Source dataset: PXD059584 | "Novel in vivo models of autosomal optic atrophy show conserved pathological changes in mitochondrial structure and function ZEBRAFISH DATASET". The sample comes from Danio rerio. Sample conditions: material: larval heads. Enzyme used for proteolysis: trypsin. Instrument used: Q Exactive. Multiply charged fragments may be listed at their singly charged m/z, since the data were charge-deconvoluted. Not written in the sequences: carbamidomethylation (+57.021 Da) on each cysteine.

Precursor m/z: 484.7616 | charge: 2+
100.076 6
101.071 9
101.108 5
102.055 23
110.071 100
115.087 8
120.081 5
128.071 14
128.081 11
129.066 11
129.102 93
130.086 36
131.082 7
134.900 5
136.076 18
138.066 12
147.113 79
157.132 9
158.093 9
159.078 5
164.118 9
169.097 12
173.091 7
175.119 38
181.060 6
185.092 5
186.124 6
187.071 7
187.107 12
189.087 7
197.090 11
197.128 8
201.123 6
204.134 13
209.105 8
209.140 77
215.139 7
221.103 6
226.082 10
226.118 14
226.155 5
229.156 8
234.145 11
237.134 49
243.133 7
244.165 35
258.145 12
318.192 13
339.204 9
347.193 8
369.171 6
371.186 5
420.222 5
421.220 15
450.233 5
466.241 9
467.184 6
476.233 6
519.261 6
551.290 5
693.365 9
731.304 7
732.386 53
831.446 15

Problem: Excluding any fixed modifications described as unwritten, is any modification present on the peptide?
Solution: Negative.

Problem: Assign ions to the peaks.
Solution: immonium H at 110.071 | y(1)-18 at 129.102 | y(1) at 147.113 | a(2) at 209.140 | y(7) at 732.386 | b(2) at 237.134 | y(1)-17 at 130.086 | immonium E at 102.055 | b(3)-18 at 318.192 | y(2)-18 at 258.145 | immonium Q at 101.071 | b(7) at 693.365 | y(3) at 347.193 | int SA-28 at 131.082 | b(5) at 551.290 | immonium K at 101.108 | int SA at 159.078

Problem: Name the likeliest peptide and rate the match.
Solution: HVVQSAAEK - 99%

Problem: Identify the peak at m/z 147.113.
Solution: m/z 147.113 is due to y(1), that is, the last residue (K), charge 1+.